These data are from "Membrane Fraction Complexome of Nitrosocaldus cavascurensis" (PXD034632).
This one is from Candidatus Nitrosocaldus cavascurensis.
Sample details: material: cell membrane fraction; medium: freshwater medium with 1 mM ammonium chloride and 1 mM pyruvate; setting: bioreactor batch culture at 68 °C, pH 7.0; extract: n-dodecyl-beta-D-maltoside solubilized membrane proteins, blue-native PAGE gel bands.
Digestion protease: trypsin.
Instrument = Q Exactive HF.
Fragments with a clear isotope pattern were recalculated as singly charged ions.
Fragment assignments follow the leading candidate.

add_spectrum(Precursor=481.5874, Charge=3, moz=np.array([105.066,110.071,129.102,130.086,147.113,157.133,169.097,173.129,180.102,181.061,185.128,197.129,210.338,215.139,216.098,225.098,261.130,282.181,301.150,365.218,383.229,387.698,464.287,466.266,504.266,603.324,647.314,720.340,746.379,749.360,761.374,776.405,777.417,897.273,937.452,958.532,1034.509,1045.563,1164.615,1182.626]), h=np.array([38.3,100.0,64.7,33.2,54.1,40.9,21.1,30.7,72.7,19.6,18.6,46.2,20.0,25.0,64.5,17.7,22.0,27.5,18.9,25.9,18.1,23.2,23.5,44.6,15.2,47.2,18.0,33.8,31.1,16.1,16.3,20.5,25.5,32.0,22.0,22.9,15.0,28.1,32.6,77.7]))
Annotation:
y1+: 147.113
y4+: 466.266
y5+: 603.324
y8+: 958.532
y9+: 1045.563
y10+: 1182.626
b9+: 1034.509
y1-H2O+: 129.102
y1-NH3+: 130.086
y10-H2O+: 1164.615
b2-CH4SO+: 197.129
imm. H: 110.071
Suggested sequence: IM(+15.99)HSIELHGYVK [very high]
Elemental formula: C65H103N17O18S
Share of listed intensity explained: 43%
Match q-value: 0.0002
Protein match: UDP-glucuronosyltransferase (NCAV_1269, A0A2K5AS08)
Location: 269-280
Protein's organism: Candidatus Nitrosocaldus
Observed mass: 1441.740 Da